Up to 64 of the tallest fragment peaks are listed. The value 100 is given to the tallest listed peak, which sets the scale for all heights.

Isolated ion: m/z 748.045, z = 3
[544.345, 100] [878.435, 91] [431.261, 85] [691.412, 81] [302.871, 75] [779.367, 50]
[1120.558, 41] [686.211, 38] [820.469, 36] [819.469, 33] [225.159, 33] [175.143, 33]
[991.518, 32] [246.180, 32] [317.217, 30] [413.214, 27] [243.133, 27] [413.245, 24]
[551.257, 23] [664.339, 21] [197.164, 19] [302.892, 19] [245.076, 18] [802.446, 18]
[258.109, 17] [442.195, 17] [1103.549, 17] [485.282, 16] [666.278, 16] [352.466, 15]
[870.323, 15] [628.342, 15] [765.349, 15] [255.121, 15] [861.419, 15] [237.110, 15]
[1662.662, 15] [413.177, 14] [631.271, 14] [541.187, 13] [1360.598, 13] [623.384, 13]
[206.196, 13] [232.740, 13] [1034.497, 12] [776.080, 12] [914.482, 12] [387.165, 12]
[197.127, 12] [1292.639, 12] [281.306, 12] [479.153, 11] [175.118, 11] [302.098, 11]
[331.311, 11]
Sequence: TTPDGRLLHEMILVC(cam)D(-h2o)AYR
Match confidence: about even
Neutral mass: 2241.113 Da
Fragment matches: 175.12 y1, 666.28 y5, 765.35 y6, 878.44 y7, 914.48 y15²⁺, 991.52 b9, 1034.50 b18²⁺, 1103.55 b10-NH3, 1120.56 b10

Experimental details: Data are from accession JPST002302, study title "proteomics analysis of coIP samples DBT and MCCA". Origin (species): Mus musculus. Conditions of this sample: genotype: wild type; treatment: IgG control pull-down. enzyme=trypsin. Instrument: Q Exactive (fragmentation by HCD).